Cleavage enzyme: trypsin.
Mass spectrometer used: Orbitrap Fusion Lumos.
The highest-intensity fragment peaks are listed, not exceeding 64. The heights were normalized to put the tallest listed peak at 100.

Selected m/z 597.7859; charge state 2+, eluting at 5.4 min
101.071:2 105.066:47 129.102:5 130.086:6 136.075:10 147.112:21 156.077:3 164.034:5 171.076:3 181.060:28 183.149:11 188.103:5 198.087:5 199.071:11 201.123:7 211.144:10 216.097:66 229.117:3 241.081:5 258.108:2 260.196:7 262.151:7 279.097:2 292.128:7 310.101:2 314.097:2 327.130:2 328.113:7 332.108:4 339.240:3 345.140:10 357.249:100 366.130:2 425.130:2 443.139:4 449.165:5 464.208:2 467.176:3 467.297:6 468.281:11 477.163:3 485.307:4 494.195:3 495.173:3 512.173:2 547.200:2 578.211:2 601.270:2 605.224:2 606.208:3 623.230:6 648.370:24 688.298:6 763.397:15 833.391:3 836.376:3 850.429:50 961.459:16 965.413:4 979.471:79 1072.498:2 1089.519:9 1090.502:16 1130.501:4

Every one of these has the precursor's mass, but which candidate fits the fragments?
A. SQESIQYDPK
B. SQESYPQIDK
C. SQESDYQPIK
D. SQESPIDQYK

C; SQESDYQPIK. How many b and y ions does each candidate match? 7 for A, 6 for B, 11 for C and 6 for D.

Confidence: near certain, 99%
What each peak is:
- y1, 147.112
- y2, 260.196
- y3, 357.249
- y4, 485.307
- y5, 648.370
- y6, 763.397
- y7, 850.429
- y8, 979.471
- b2, 216.097
- b3, 345.140
- b5, 547.200
- y1-H2O, 129.102
- y1-NH3, 130.086
- y3-H2O, 339.240
- y4-H2O, 467.297
- y4-NH3, 468.281
- y8-H2O, 961.459
- y9-H2O, 1089.519
- y9-NH3, 1090.502
- b2-H2O, 198.087
- b2-NH3, 199.071
- b3-H2O, 327.130
- b3-NH3, 328.113
- a2, 188.103
- internal PI-CO, 183.149
- internal PI, 211.144
- internal QE, 258.108
- internal DY, 279.097
- internal YQ, 292.128
- internal ESD-H2O, 314.097
- internal ESD, 332.108
- internal SDY, 366.130
- internal ESDY, 495.173
- imm Q, 101.071
- imm Y, 136.075